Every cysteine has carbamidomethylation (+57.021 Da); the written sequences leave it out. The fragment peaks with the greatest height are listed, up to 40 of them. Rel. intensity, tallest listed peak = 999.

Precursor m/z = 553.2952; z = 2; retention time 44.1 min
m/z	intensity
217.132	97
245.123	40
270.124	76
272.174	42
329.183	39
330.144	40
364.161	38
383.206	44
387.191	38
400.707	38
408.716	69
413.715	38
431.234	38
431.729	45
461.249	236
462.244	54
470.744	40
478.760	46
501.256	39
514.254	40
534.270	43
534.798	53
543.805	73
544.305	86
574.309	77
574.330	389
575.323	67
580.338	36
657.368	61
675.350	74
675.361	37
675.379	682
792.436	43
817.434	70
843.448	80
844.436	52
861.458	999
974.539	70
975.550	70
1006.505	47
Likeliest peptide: MIWTLGQTR
Certainty: 99%
Alternatives: none
Modified residues: none | Bond coverage: 5 of 8 | Protein: Glutamyl-tRNA(Gln) amidotransferase subunit D (gatD, A0ABY6HUC2) | Measured neutral mass: 1104.576 Da | Stretches of unproven order: G6-R9
Interpreted peaks: 329.183 (y6-H2O(2+)) | 387.191 (y3-NH3) | 431.234 (y7(2+)) | 461.249 (y4) | 514.254 (b4-H2O) | 574.330 (y5) | 657.368 (y6-H2O) | 675.379 (y6) | 843.448 (y7-H2O) | 844.436 (y7-NH3) | 861.458 (y7) | 974.539 (y8) | 975.550 (y8 13C)

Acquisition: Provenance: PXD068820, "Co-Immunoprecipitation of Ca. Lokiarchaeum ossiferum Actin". This one is from Candidatus Lokiarchaeum ossiferum. Experimental condition: material: formaldehyde-crosslinked cell lysate; treatment: anti-Lokiactin antibody pull-down; extract: immunoprecipitation, on-bead digest. Digestion of the proteins employed trypsin. MS used: timsTOF HT.